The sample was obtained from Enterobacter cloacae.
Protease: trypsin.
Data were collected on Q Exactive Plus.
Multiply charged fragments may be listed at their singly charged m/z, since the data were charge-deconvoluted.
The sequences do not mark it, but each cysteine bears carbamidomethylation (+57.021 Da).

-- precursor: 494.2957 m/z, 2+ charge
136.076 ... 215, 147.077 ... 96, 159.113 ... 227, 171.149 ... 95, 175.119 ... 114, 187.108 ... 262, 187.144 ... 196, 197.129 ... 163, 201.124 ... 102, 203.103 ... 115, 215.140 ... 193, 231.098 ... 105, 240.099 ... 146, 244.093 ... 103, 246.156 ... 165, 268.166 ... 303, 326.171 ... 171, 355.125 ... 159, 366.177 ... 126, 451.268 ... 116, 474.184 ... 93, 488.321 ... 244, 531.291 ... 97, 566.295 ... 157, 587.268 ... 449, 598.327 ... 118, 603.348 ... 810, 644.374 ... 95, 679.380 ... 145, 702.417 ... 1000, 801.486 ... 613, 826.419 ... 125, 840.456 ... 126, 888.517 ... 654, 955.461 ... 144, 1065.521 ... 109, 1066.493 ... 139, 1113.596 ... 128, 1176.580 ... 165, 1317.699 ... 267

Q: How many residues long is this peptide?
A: Residue count: 9.

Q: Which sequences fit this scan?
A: VSVVVNDKK [very high, 98%]

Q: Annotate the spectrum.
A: 603.35 [y5], 702.42 [y6], 801.49 [y7], 888.52 [y8], 187.11 [b2], 268.17 [b3-H2O], 159.11 [a2]